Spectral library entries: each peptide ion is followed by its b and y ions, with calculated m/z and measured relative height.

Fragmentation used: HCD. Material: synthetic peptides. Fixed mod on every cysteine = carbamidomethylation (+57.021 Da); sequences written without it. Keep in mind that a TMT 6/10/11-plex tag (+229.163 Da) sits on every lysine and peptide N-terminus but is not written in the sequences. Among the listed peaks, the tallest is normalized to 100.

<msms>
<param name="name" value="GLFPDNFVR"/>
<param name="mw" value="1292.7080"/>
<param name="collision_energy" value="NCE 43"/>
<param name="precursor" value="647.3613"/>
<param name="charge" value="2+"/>
<mass_to_charge>535.299 175.119 547.344 400.276 287.192 759.424 873.467 747.378 274.187 421.256 894.447 1020.535 650.326 1007.531 644.397</mass_to_charge>
<i>100.0 91.0 86.0 73.0 44.0 40.0 30.0 17.0 10.0 8.0 7.0 4.0 3.0 2.0 1.0</i>
<label>"y4" "y1" "b3" "b2" "b1" "b5" "b6" "y6" "y2" "y3" "y7" "b7" "y5" "y8" "b4"</label>
</msms>

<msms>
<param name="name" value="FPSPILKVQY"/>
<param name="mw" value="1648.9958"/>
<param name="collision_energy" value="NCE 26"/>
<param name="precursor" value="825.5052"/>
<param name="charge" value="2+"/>
<mass_to_charge>1273.772 377.239 734.968 670.939 637.390 621.405 1089.687 561.323 766.466 879.550 884.544 771.460 1176.719 545.347 1340.871</mass_to_charge>
<i>100.0 69.0 39.0 27.0 16.0 13.0 13.0 8.0 8.0 7.0 6.0 5.0 4.0 3.0 2.0</i>
<label>"y9" "b1" "b9²⁺" "b8²⁺" "y9²⁺" "b7²⁺" "y7" "b3" "y4" "y5" "b6" "b5" "y8" "y7²⁺" "b8"</label>
</msms>

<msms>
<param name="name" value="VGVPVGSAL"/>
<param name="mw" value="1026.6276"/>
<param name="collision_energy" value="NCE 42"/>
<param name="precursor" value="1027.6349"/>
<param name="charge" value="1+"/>
<mass_to_charge>386.260 329.239 485.328 203.139 543.314 582.381</mass_to_charge>
<i>100.0 32.0 24.0 2.0 1.0 1.0</i>
<label>"b2" "b1" "b3" "y2" "y6" "b4"</label>
</msms>

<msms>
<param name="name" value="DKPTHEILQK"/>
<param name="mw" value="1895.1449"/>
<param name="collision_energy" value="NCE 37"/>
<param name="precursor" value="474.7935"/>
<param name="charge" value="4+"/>
<mass_to_charge>519.311 450.781 504.334 583.832 389.557 617.418 376.276 345.197 346.543 351.731 427.252 640.374 730.502 400.258 702.455 859.545 900.555</mass_to_charge>
<i>100.0 97.9 72.9 70.8 60.4 60.4 58.3 31.2 31.2 12.5 12.5 10.4 10.4 4.2 2.1 2.1 2.1</i>
<label>"b5²⁺" "b4²⁺" "y2" "b6²⁺" "b6³⁺" "y3" "y1" "b1" "b5³⁺" "b2²⁺" "b7³⁺" "b7²⁺" "y4" "b3²⁺" "b2" "y5" "b4"</label>
</msms>

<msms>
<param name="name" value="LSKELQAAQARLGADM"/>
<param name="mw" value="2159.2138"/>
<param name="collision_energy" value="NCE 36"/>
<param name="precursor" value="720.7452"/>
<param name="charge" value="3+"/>
<mass_to_charge>579.368 458.797 515.339 614.887 650.405 714.435 343.254 909.491 932.462 150.058 265.085 749.953 394.276 733.366 1131.557 430.286 861.425 1244.642 506.228 916.587</mass_to_charge>
<i>100.0 95.6 60.8 52.2 47.8 43.5 30.4 30.4 21.7 17.4 17.4 17.4 13.0 13.0 13.0 8.7 8.7 8.7 4.3 4.3</i>
<label>"b6²⁺" "b4²⁺" "b5²⁺" "b7²⁺" "b8²⁺" "b9²⁺" "b1" "y15²⁺" "y9" "y1" "y2" "b10²⁺" "b3²⁺" "y7" "y11" "b2" "y8" "y12" "y5" "b4"</label>
</msms>

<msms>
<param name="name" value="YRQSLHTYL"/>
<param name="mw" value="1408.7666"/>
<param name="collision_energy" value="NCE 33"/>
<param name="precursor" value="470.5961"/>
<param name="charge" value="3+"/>
<mass_to_charge>507.788 439.258 558.312 295.165 339.200 132.102 877.509 639.843 382.716 275.171</mass_to_charge>
<i>100.0 33.0 32.0 18.0 10.0 9.0 8.0 7.0 6.0 3.0</i>
<label>"b6²⁺" "b5²⁺" "b7²⁺" "y2" "b3²⁺" "y1" "b5" "b8²⁺" "b4²⁺" "b2²⁺"</label>
</msms>

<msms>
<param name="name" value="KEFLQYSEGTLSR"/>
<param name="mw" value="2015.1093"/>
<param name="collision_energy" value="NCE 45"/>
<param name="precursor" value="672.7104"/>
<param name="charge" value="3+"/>
<mass_to_charge>358.739 552.845 175.119 432.273 533.304 488.815 749.379 912.442 716.471 634.376 863.539 262.151 294.218 1040.501 662.347 587.428 976.623 1153.585 1104.682 1300.653 375.235 677.892 476.283 770.924 1429.696 742.414 1267.745</mass_to_charge>
<i>100.0 61.0 59.0 58.0 42.0 37.0 29.0 24.0 19.0 15.0 15.0 13.0 13.0 13.0 12.0 11.0 11.0 9.0 8.0 8.0 7.0 7.0 5.0 5.0 5.0 4.0 1.0</i>
<label>"b2²⁺" "b5²⁺" "y1" "b3²⁺" "y5" "b4²⁺" "y7" "y8" "b2" "b6²⁺" "b3" "y2" "b1²⁺" "y9" "y6" "b1" "b4" "y10" "b5" "y11" "y3" "b7²⁺" "y4" "b9²⁺" "y12" "b8²⁺" "b6"</label>
</msms>

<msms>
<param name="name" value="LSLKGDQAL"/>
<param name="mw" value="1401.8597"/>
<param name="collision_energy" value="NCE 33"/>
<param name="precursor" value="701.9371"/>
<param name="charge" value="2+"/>
<mass_to_charge>536.842 636.390 600.871 343.254 450.818 1060.620 430.286 479.328 543.370 860.504 973.588 1072.677</mass_to_charge>
<i>100.0 28.0 25.0 15.0 9.0 6.0 5.0 3.0 3.0 2.0 1.0 1.0</i>
<label>"b6²⁺" "b8²⁺" "b7²⁺" "b1" "b4²⁺" "y8" "b2" "b5²⁺" "b3" "y6" "y7" "b6"</label>
</msms>

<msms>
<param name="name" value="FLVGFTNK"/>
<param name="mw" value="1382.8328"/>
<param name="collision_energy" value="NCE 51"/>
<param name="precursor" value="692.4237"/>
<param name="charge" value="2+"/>
<mass_to_charge>377.239 490.319 376.276 589.391 646.413 591.366 795.456 738.435 793.481 894.529</mass_to_charge>
<i>100.0 42.0 9.0 9.0 8.0 5.0 2.0 1.0 1.0 1.0</i>
<label>"b1" "y2" "y1" "b3" "b4" "y3" "y5" "y4" "b5" "b6"</label>
</msms>

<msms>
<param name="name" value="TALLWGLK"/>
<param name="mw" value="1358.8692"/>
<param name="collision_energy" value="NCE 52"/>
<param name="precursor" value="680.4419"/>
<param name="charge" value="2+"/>
<mass_to_charge>402.255 331.218 515.339 376.276 546.381 628.423 489.360 732.461 845.545 871.524</mass_to_charge>
<i>100.0 64.0 48.0 26.0 12.0 11.0 6.0 5.0 1.0 1.0</i>
<label>"b2" "b1" "b3" "y1" "y3" "b4" "y2" "y4" "y5" "b6"</label>
</msms>

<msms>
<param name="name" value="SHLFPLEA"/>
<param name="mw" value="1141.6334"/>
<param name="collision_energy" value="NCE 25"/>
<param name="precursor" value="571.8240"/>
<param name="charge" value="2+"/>
<mass_to_charge>714.414 429.234 527.300 462.779 567.345 357.710 406.237 924.550 219.098 454.261 576.303</mass_to_charge>
<i>100.0 70.0 38.0 32.0 28.0 25.0 22.0 7.0 6.0 5.0 5.0</i>
<label>"b4" "y4" "b7²⁺" "b6²⁺" "b3" "b4²⁺" "b5²⁺" "b6" "y2" "b2" "y5"</label>
</msms>

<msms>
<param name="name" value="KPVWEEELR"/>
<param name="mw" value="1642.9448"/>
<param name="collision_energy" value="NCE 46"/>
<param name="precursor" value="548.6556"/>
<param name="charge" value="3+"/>
<mass_to_charge>175.119 288.203 1057.531 549.839 392.278 294.218 485.318 861.410 546.288 587.428 417.246 342.744 614.361 675.331 960.479 783.549 529.269 684.481 1098.671</mass_to_charge>
<i>100.0 87.0 49.0 38.0 34.0 30.0 24.0 24.0 23.0 23.0 17.0 12.0 12.0 12.0 10.0 5.0 3.0 2.0 2.0</i>
<label>"y1" "y2" "y8" "b5²⁺" "b3²⁺" "b1²⁺" "b4²⁺" "y6" "y4" "b1" "y3" "b2²⁺" "b6²⁺" "y5" "y7" "b3" "y8²⁺" "b2" "b5"</label>
</msms>

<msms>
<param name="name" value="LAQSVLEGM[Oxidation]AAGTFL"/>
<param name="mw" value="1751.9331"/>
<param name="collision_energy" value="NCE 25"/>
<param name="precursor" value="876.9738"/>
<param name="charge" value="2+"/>
<mass_to_charge>970.577 841.534 728.450 1316.708 279.170 1245.671 1174.634 1027.599 579.314 1373.730 542.350 437.239 1474.777 414.291 629.382 508.277 343.254 380.218</mass_to_charge>
<i>100.0 92.9 78.6 64.3 60.7 46.4 44.6 35.7 21.4 19.6 17.9 14.3 14.3 12.5 12.5 10.7 8.9 8.9</i>
<label>"b7" "b6" "b5" "b11" "y2" "b10" "b9" "b8" "y6" "b12" "b3" "y4" "b13" "b2" "b4" "y5" "b1" "y3"</label>
</msms>